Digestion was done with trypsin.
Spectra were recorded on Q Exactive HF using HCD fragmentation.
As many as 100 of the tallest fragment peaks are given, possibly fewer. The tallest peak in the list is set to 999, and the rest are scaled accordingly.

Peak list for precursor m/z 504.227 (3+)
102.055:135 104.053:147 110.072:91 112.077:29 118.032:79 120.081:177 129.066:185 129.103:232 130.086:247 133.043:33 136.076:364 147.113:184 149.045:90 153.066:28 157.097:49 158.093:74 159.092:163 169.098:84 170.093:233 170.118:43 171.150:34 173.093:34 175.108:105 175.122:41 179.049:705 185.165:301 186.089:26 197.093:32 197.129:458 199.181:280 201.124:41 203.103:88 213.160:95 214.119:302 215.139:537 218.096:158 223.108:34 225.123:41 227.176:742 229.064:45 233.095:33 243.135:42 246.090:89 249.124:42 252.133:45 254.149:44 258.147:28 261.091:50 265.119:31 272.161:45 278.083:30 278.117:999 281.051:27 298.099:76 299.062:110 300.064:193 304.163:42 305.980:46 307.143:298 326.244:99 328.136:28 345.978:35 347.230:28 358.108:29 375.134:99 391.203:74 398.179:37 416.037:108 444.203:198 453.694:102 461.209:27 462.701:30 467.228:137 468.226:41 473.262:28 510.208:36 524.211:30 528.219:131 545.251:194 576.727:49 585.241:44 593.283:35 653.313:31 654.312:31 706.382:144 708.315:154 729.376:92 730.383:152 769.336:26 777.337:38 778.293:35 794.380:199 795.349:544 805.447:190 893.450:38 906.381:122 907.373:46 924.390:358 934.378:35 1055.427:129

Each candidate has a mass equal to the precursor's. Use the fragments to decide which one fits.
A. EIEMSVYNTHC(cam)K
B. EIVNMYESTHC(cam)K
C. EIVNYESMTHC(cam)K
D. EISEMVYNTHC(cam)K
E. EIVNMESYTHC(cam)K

Best fit: E

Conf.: high
Fragment matches: 147.113: y1 +K, 307.143: y2 +C(cam), 444.203: y3 +H, 545.251: y4 +T, 708.315: y5 +Y, 795.349: y6 +S, 398.179: y6 2+, 924.390: y7 +E, 462.701: y7 2+, 1055.427: y8 +M, 528.219: y8 2+, 585.241: y9 2+ +N, 243.135: b2 +EI, 129.103: y1-H2O, 130.086: y1-NH3, 777.337: y6-H2O, 906.381: y7-H2O, 453.694: y7-H2O 2+, 576.727: y9-NH3 2+, 225.123: b2-H2O, 102.055: a1, 215.139: a2, 375.134: int. NME, 104.053: Imm-M, 110.072: Imm-H, 133.043: Imm-C(cam), 136.076: Imm-Y